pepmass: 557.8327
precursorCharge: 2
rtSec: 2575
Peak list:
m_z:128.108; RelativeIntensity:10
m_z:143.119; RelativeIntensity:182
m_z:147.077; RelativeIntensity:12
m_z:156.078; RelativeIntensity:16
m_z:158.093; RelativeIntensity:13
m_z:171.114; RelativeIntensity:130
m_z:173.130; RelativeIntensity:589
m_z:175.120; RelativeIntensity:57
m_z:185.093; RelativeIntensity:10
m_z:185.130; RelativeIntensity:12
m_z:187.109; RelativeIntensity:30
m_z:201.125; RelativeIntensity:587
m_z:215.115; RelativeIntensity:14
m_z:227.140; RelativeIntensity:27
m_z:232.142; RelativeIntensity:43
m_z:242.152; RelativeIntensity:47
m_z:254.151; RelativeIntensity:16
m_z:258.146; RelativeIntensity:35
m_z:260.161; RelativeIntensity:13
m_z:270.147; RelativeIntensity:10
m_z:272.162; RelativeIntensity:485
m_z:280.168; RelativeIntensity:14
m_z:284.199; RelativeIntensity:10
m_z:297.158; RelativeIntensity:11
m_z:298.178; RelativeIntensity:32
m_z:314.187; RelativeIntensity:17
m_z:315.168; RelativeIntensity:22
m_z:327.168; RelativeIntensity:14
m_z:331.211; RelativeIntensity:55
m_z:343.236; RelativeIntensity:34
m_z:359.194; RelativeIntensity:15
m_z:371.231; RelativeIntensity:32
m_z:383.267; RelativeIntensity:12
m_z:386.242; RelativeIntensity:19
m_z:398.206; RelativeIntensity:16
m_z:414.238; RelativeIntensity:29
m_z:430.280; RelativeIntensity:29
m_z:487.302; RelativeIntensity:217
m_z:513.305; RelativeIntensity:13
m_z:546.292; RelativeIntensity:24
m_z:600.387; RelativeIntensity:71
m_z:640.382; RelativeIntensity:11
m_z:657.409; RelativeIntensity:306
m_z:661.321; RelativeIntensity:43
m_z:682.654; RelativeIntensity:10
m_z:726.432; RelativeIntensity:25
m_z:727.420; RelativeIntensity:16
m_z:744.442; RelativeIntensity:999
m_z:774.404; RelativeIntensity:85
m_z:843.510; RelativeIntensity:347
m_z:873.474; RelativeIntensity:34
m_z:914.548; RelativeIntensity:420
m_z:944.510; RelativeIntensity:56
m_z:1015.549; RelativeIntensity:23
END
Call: SLAVSGLGVVGR (very high, 99%)
PTMs: none
Formula: C48H87N15O15
Calculated mass: 1113.6506 Da
Mass error: +0.2 ppm
Share of listed intensity explained: 89%
Backbone bonds with an ion: 10 of 11
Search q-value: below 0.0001
Source protein: DNA topoisomerase 2 (LOC113498195, A0A7E5W079)
Residues: 471-482
Organism: Trichoplusia ni
Assignments:
* 143.119 = internal AV-CO
* 158.093 = y1-NH3+
* 171.114 = internal AV
* 173.130 = a2+
* 175.120 = y1+
* 185.130 = internal LA
* 187.109 = internal VS
* 201.125 = b2+
* 215.115 = y2-NH3+
* 232.142 = y2+
* 254.151 = b3-H2O+
* 258.146 = internal AVS
* 272.162 = b3+
* 284.199 = internal LAV
* 314.187 = y3-NH3+
* 315.168 = internal AVSG
* 331.211 = y3+
* 343.236 = a4+
* 371.231 = b4+
* 430.280 = y4+
* 487.302 = y5+
* 600.387 = y6+
* 640.382 = y7-NH3+
* 657.409 = y7+
* 726.432 = y8-H2O+
* 727.420 = y8-NH3+
* 744.442 = y8+
* 843.510 = y9+
* 914.548 = y10+

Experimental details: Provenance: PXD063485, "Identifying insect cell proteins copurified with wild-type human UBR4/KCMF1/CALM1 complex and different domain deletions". Species: Trichoplusia ni. Sample conditions: strain: High Five cells; material: purified recombinant human UBR4/KCMF1/CALM1 complex with copurified insect proteins; extract: HisTrap affinity and size-exclusion purification. Proteolysis: trypsin. Fragment spectra were generated by HCD and measured on Orbitrap Exploris 480.